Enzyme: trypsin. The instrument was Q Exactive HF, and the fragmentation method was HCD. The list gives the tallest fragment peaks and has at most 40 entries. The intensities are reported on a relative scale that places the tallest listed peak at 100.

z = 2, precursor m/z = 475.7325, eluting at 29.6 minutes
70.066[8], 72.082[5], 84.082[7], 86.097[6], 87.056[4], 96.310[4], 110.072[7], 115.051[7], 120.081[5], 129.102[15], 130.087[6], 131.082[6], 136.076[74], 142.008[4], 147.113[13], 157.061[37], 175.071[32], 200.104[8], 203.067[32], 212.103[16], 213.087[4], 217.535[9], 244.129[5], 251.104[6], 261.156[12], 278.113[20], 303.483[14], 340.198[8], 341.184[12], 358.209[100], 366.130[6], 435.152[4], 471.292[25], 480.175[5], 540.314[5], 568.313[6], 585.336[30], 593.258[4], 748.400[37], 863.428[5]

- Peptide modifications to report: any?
  The answer is no.

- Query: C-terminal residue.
  K, lysine.

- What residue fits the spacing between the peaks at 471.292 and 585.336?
  The spacing of 114.044 matches asparagine (N), whose residue mass is 114.043.

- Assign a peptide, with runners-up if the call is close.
  SDYNLPNK
How sure: 99%

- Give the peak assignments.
  70.07 P immonium
84.08 K-NH3 immonium
86.10 L/I immonium
87.06 N immonium
129.10 y1-H2O
130.09 y1-NH3
136.08 Y immonium
147.11 y1
175.07 a2
203.07 b2
212.10 int(PN)
244.13 y2-NH3
261.16 y2
278.11 int(YN)
340.20 y3-H2O
341.18 y3-NH3
358.21 y3
366.13 b3
471.29 y4
480.18 b4
568.31 y5-NH3
585.34 y5
593.26 b5
748.40 y6
863.43 y7

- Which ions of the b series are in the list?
  b2, b3, b4 and b5.